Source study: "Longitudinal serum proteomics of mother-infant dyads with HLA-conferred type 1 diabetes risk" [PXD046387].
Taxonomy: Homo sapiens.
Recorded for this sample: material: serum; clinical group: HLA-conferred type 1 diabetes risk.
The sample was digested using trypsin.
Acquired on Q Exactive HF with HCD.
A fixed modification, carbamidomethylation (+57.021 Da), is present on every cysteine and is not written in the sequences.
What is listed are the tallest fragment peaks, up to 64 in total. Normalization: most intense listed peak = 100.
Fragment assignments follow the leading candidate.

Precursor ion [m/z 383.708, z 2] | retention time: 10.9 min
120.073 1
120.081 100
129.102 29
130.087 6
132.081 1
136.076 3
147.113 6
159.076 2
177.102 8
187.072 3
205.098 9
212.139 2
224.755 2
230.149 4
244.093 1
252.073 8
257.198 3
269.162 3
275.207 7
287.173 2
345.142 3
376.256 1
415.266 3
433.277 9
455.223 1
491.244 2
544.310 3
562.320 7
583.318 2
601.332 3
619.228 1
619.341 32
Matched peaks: 120.081 = imm F; 129.102 = y1-H2O; 130.087 = y1-NH3; 147.113 = y1; 159.076 = int. GT; 177.102 = a2; 187.072 = int. GE; 205.098 = b2; 212.139 = int. TK-H2O; 230.149 = int. TK; 244.093 = int. GEG; 257.198 = y2-H2O; 269.162 = int. GTK-H2O; 275.207 = y2; 287.173 = int. GTK; 345.142 = int. GEGT; 376.256 = y3; 415.266 = y4-H2O; 433.277 = y4; 544.310 = y5-H2O; 562.320 = y5; 601.332 = y6-H2O; 619.341 = y6
Match: FGEGTKK
ID confidence: confident, 99%
Modified residues: none | Elemental formula: C34H55N9O11 | Theoretical neutral mass: 765.4021 Da | Intensity explained: 92% | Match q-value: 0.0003 | Protein match: Apolipoprotein B-100 (APOB, P04114) | Residues: 299-305 | Protein's organism: Homo sapiens | Measured neutral mass: 765.401 Da | Peptide ends: one end was not made by the enzyme | Stretches of unproven order: none